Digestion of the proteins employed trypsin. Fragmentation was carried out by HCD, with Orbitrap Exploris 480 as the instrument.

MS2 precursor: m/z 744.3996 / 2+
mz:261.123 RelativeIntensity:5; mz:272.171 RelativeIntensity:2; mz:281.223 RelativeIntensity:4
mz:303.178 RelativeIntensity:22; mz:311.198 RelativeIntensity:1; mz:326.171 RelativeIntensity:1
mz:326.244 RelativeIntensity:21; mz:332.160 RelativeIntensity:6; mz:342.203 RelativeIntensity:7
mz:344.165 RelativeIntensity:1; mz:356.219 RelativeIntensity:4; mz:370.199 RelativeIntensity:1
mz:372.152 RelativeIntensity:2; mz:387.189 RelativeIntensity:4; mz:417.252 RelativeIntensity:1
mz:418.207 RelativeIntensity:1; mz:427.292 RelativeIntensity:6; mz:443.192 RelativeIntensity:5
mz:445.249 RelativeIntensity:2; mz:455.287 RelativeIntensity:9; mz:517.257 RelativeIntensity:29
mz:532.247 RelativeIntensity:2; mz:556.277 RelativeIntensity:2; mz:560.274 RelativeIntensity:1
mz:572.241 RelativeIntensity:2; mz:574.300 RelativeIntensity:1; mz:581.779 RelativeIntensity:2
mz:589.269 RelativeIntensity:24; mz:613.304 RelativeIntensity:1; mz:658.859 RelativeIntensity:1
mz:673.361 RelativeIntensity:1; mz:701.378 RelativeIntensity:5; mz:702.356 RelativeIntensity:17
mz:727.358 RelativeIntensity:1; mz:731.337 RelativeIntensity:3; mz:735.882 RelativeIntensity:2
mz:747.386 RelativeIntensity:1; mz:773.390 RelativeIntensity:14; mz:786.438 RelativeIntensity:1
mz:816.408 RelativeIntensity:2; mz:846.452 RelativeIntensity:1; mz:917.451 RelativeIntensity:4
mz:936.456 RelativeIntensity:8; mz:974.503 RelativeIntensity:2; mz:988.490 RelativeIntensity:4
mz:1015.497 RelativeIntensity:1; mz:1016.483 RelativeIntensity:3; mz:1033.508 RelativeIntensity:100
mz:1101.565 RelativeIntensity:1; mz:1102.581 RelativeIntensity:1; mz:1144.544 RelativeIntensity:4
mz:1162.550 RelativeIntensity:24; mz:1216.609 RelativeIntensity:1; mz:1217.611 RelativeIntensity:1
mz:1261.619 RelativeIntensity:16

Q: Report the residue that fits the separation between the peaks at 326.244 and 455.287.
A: The observed gap, 129.043, agrees with the residue mass of glutamate (E), 129.043.

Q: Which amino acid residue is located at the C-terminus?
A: Arginine, written R.

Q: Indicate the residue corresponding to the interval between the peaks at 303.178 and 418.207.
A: For a gap of 115.029, the match is aspartate (D), with residue mass 115.027.

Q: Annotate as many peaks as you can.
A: y2 +QR 303.18 | y3 +D 418.21 | y4 +N 532.25 | y5 +G 589.27 | y6 +L 702.36 | y7 +A 773.39 | y8 +Y 936.46 | y9 +P 1033.51 | y9^2 517.26 | y10 +E 1162.55 | y10^2 581.78 | y11 +V 1261.62 | b3 +LLV 326.24 | b4 +E 455.29 | b7 +PYA 786.44 | y5-NH3 572.24 | y9-H2O 1015.50 | y9-NH3 1016.48 | y10-H2O 1144.54 | a4 427.29 | precursor-NH3^2 735.88 | internal PY 261.12 | internal VEP 326.17 | internal PYA 332.16 | internal LVE 342.20 | internal PYAL 445.25

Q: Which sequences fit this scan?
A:
1. LLVEPYALGNDQR (prob. 0.99)

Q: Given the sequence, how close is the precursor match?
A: Error in ppm: +4.5 (calculated m/z 744.3963).

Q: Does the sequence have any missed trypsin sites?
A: Missed cleavages: none.

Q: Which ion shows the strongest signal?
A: m/z 1033.508 represents y9, namely the last 9 residues (PYALGNDQR), charge 1+.

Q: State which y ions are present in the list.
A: y2, y3, y4, y5, y6, y7, y8, y9, y10 and y11.